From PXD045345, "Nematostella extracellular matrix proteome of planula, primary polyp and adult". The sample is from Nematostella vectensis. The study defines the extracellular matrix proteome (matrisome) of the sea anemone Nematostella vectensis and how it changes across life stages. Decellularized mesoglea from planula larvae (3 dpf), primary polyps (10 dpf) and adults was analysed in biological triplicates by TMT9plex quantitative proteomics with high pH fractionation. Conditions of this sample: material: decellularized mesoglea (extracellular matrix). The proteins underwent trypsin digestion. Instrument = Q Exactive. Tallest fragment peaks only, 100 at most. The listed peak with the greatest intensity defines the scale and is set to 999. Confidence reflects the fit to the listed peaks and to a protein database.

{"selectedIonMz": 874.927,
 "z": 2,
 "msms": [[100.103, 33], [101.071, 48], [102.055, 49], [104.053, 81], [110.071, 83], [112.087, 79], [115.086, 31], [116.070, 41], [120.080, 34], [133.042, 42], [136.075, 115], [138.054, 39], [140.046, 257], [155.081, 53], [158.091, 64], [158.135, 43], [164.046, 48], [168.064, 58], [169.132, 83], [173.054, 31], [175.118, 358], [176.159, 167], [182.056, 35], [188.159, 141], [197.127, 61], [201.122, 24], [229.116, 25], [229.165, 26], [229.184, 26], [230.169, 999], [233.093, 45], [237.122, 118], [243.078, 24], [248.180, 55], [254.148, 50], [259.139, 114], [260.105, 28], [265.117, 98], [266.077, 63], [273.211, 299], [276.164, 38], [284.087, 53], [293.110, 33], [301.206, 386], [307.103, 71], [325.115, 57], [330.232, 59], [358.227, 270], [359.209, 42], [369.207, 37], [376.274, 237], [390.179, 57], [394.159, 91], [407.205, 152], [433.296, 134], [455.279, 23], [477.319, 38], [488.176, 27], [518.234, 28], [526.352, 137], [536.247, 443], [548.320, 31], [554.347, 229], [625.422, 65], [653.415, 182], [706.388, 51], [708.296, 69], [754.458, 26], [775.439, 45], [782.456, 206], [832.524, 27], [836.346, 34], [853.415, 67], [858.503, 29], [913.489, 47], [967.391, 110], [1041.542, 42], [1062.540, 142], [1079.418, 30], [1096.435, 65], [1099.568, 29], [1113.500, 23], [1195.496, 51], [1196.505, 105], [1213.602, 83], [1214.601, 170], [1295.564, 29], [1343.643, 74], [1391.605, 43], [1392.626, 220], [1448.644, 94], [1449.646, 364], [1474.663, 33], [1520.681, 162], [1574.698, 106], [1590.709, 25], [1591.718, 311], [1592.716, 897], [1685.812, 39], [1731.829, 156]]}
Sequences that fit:
1) (tmt)-AGPVVEMQGDEMTR (very strong, 99%)
PTMs: a TMT 6/10/11-plex tag on the N-terminus
Elemental formula: C69[13C]4H122N19[15N]O25S2
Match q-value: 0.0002
From protein: Isocitrate dehydrogenase [NADP] (NEMVEDRAFT_v1g185113, A7S378)
Protein positions: 6-19
Residues whose order the peaks leave open: G9-D10
What each peak is:
175.118: y1+ +R
276.164: y2+ +T
407.205: y3+ +M
536.247: y4+ +E
708.296: y6+ +GD
836.346: y7+ +Q
967.391: y8+ +M
1096.435: y9+ +E
1195.496: y10+ +V
1448.644: y13+ +GPV
301.206: b1+ +(tmt)-A
358.227: b2+ +G
455.279: b3+ +P
554.347: b4+ +V
653.415: b5+ +V
782.456: b6+ +E
913.489: b7+ +M
1213.602: b10+ +QGD
158.091: y1-NH3+
259.139: y2-NH3+
390.179: y3-NH3+
518.234: y4-H2O+
273.211: a1+
330.232: a2+
526.352: a4+
625.422: a5+
754.458: a6+
254.148: int(GPV)
101.071: Q immonium
102.055: E immonium
104.053: M immonium
112.087: R-NH3 immonium
230.169: intact tag